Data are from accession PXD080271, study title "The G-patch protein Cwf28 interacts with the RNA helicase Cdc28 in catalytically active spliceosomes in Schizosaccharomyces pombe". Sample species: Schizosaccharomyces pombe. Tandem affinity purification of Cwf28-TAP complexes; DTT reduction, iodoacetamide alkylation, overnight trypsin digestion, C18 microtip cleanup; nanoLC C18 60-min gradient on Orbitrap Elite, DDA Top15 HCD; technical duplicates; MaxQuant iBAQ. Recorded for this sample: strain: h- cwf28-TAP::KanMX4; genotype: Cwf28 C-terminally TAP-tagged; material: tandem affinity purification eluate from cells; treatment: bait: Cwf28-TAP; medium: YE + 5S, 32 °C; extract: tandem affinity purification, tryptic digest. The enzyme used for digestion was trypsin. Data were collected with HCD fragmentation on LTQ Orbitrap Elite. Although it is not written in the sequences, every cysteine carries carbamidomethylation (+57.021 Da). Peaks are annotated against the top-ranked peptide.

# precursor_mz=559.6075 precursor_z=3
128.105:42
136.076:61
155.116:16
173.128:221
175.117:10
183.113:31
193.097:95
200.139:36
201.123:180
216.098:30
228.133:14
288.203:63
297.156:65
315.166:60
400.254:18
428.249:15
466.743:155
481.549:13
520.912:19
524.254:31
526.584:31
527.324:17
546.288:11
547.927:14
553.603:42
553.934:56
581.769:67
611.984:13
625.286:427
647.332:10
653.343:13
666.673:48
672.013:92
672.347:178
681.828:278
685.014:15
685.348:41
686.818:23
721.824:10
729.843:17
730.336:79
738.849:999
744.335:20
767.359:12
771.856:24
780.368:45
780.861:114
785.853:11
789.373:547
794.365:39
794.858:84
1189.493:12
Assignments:
  175.117 y1 +R
  288.203 y2 +L
  546.288 y4 +EE
  466.743 y7^2 +TRE
  524.254 y8^2 +D
  581.769 y9^2 +D
  625.286 y10^2 +S
  681.828 y11^2 +L
  738.849 y12^2 +N
  789.373 y13^2 +T
  526.584 y13^3
  201.123 b2 +VT
  315.166 b3 +N
  428.249 b4 +L
  729.843 y12-H2O^2
  730.336 y12-NH3^2
  780.368 y13-H2O^2
  780.861 y13-NH3^2
  183.113 b2-H2O
  297.156 b3-H2O
  173.128 a2
  400.254 a4
  553.603 precursor-H2O^3
  553.934 precursor-NH3^3
  200.139 int. NL-CO
  216.098 int. TN
  228.133 int. NL
Ranking:
  VTNLSDDTREEELR - confident, 99%
Mods: none
Theoretical neutral mass: 1675.8013 Da
Precursor mass error: -0.4 ppm
Bonds covered: 10 of 13
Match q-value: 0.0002
From protein: Eukaryotic translation initiation factor 3 subunit G (tif35, P78795)
Precursor neutral mass: 1675.801 Da